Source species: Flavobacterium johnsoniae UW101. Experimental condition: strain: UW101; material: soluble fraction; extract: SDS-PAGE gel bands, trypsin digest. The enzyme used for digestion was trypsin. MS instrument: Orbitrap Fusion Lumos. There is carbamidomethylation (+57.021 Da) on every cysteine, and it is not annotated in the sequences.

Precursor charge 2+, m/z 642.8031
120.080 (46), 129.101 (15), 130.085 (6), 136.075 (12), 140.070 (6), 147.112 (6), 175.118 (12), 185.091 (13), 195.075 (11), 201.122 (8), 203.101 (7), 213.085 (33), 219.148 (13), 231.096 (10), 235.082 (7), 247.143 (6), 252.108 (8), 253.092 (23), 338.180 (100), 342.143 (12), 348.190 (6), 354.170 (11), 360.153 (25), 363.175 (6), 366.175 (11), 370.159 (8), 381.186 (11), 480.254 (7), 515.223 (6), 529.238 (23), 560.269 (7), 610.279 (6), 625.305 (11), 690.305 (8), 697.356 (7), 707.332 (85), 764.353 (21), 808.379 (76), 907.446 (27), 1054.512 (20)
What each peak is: no assignments
Peptide call: no peptide assigned
Neutral mass: 1283.592 Da